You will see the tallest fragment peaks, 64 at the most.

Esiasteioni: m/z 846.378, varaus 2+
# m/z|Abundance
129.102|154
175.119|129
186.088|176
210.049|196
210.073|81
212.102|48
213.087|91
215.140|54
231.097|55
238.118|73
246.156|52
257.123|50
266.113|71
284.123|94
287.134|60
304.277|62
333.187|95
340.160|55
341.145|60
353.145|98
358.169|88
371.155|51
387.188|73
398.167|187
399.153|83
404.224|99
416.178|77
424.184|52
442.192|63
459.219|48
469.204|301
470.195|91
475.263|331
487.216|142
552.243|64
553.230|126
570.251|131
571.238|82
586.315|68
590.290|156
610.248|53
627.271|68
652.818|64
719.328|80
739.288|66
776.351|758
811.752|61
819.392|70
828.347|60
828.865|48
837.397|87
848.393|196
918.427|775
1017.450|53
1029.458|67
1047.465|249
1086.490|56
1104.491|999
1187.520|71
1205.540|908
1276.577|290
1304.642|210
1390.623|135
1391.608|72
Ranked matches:
- ETANATGEAAGEDAASAR | 0.99
Modifications: none | Calculated monoisotopic mass: 1690.7394 Da | Backbone bonds with an ion: 15 of 17 | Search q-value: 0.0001 | Organism: Toxoplasma gondii | Precursor neutral mass: 1690.741 Da | Residues whose order the peaks leave open: E1-T2
Identified fragments: [(175.12, "y1"), (186.09, "AN internal"), (213.09, "b2-H2O"), (231.10, "b2"), (246.16, "y2"), (257.12, "ANA internal"), (284.12, "b3-H2O"), (287.13, "TAN internal"), (333.19, "y3"), (358.17, "TANA internal"), (398.17, "b4-H2O"), (399.15, "b4-NH3"), (404.22, "y4"), (416.18, "b4"), (459.22, "a5"), (469.20, "b5-H2O"), (470.20, "b5-NH3"), (475.26, "y5"), (487.22, "b5"), (570.25, "b6-H2O"), (571.24, "b6-NH3"), (590.29, "y6"), (627.27, "b7-H2O"), (719.33, "y7"), (776.35, "y8"), (828.35, "b9-NH3"), (918.43, "y10"), (1029.46, "y11-H2O"), (1047.47, "y11"), (1086.49, "y12-H2O"), (1104.49, "y12"), (1187.52, "y13-H2O"), (1205.54, "y13"), (1276.58, "y14"), (1390.62, "y15")]

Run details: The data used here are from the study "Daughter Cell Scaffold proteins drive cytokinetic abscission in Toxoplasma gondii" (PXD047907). Species sampled: Toxoplasma gondii GT1. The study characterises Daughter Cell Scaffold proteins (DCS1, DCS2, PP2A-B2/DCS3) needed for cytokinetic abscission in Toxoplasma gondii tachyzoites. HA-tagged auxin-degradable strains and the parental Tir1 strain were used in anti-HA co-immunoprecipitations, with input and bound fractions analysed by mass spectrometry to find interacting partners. Sample details: material: tachyzoites. Digestion: trypsin. The data come from Q Exactive.